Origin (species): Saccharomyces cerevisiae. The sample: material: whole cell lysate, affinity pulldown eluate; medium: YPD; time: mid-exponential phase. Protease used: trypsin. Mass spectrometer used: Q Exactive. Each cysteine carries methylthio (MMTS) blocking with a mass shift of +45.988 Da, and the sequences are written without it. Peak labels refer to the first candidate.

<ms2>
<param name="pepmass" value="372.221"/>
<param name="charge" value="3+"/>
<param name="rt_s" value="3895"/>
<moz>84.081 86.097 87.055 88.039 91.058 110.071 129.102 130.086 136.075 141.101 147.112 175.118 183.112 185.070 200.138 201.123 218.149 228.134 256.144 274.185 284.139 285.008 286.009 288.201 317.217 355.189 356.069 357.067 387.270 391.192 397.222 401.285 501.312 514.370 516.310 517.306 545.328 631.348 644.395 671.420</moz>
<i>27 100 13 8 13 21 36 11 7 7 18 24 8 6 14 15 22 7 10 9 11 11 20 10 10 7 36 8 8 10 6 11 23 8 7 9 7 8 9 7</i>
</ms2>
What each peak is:
| m/z | ion |
|---|---|
| 84.081 | imm(K-NH3) |
| 86.097 | imm(L/I) |
| 87.055 | a(1) |
| 88.039 | imm(D) |
| 129.102 | y(1)-H2O |
| 130.086 | y(1)-NH3 |
| 147.112 | y(1) |
| 200.138 | a(2) |
| 201.123 | y(2)-NH3 |
| 218.149 | y(2) |
| 228.134 | b(2) |
| 317.217 | y(3) |
| 545.328 | y(5) |
| 644.395 | y(6) |
Top hit: NLDKVDLVAK (99%)
Elemental formula: C49H87N13O16 | Monoisotopic mass: 1113.6394 Da | Explained intensity: 49% | Cleavages seen: 6 of 9 | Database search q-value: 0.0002 | Protein: Mitochondrial inner membrane m-AAA protease component YTA10 (AFG3, P39925) | Neutral mass: 1113.641 Da